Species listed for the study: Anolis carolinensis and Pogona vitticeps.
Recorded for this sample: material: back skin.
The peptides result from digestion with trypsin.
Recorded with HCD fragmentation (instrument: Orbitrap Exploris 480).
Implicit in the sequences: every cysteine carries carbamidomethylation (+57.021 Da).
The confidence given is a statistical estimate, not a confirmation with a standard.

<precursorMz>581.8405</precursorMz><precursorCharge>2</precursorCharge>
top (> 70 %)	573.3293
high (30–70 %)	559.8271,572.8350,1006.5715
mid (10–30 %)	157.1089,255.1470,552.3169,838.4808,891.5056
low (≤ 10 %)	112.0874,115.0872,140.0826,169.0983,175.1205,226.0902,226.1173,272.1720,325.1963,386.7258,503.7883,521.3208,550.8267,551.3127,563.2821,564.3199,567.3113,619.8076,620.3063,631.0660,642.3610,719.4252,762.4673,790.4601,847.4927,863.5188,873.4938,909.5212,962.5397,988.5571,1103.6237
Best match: RPAPVPTATPR - 0.99
Formula: C51H87N17O14 | Mass error: +4.0 ppm | Explained intensity: 72% | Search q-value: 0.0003 | Organism: Pogona vitticeps
Marked peaks: {"immonium R-17": 112.0874, "y1-18": 157.1089, "internal PA": 169.0983, "y1": 175.1205, "y2-17": 255.1470, "y2": 272.1720, "b3": 325.1963, "b8-18^2": 386.7258, "y10^2": 503.7883, "b5": 521.3208, "internal PVPTAT": 567.3113, "parent-18^2": 572.8350, "parent-17^2": 573.3293, "y6": 642.3610, "b7": 719.4252, "a8": 762.4673, "b8": 790.4601, "y8": 838.4808, "b9-18": 873.4938, "b9": 891.5056, "y9": 909.5212, "b10": 988.5571, "y10": 1006.5715}